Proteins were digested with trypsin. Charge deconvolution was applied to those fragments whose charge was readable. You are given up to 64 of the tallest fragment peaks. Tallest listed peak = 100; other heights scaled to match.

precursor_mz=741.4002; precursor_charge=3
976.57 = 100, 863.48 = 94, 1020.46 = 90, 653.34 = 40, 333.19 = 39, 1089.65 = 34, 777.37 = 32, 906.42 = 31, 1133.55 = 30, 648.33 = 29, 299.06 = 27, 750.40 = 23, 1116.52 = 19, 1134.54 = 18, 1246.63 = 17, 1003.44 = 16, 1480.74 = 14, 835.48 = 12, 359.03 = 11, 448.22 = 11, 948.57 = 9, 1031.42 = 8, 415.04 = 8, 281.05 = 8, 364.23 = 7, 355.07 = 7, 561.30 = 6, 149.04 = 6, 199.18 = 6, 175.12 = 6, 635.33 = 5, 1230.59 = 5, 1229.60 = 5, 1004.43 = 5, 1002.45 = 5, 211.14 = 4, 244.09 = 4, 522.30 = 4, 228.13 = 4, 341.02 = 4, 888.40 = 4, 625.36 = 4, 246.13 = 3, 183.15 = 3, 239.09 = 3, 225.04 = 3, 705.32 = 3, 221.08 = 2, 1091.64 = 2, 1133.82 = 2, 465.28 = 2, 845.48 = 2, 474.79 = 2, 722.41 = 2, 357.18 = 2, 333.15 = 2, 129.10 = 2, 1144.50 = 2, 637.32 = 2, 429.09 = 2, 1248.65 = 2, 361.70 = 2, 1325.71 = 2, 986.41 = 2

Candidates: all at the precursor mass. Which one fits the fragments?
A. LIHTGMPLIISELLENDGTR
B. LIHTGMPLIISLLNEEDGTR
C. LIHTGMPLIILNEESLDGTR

C
Series b and y, matched ions: 13 for A, 13 for B and 18 for C.

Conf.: very high, 99%
Peak labels:
* 175.12 = y1
* 183.15 = int. PL-CO
* 199.18 = a2
* 211.14 = int. PL
* 228.13 = int. LN
* 244.09 = int. NE
* 333.19 = y3
* 357.18 = int. LNE
* 364.23 = b3
* 448.22 = y4
* 465.28 = b4
* 522.30 = b5
* 561.30 = y5
* 635.33 = b6-H2O
* 648.33 = y6
* 653.34 = b6
* 750.40 = b7
* 777.37 = y7
* 835.48 = a8
* 863.48 = b8
* 906.42 = y8
* 948.57 = a9
* 976.57 = b9
* 1002.45 = y9-H2O
* 1003.44 = y9-NH3
* 1020.46 = y9
* 1089.65 = b10
* 1116.52 = y10-NH3
* 1133.55 = y10
* 1229.60 = y11-NH3
* 1246.63 = y11